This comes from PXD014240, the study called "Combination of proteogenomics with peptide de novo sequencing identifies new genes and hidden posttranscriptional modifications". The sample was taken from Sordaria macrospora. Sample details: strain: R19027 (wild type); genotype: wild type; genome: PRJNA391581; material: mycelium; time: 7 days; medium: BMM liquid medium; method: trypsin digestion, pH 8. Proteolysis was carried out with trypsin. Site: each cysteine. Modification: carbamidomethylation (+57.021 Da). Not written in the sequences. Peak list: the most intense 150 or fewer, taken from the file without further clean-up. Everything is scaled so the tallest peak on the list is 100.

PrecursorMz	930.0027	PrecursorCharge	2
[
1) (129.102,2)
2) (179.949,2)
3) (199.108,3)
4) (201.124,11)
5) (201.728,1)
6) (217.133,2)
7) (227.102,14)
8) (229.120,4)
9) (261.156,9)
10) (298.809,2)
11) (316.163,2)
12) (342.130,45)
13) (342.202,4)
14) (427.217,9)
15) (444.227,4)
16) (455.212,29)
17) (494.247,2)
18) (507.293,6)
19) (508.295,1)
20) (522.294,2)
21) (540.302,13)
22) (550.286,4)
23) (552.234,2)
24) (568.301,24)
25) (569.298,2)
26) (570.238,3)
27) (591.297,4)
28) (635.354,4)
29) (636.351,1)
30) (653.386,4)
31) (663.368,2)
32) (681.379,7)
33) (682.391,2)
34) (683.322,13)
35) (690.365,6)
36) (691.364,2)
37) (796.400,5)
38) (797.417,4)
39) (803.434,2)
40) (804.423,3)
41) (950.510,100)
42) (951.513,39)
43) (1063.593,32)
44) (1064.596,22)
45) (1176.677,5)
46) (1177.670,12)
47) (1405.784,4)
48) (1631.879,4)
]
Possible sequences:
  DIPEDLLLPFAQFVNK | 99%
Mods: none
Molecular formula: C88H135N19O25
Error: +1.7 ppm
Explained intensity: 85%
Bonds covered: 9 of 15
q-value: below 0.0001
Species: Sordaria macrospora
Order not fixed by the main ion series: D1-I2, P3-E4, P9-A11, F13-V14, N15-K16
Peak annotations: y1-H2O = 129.10; internal-PE-CO = 199.11; a2 = 201.12; internal-PE = 227.10; b2 = 229.12; y2 = 261.16; internal-PFA = 316.16; internal-PED = 342.13; internal-DLL = 342.20; a4 = 427.22; internal-PFAQ = 444.23; b4 = 455.21; y4 = 507.29; y4+i = 508.30; b5-H2O = 552.23; internal-PEDLL = 568.30; b5 = 570.24; y5 = 635.35; y5+i = 636.35; internal-PEDLLL = 681.38; b6 = 683.32; internal-PFAQFV = 690.37; internal-PFAQFV+i = 691.36; b7 = 796.40; y8 = 950.51; y8+i = 951.51; y9 = 1063.59; y9+i = 1064.60; y10 = 1176.68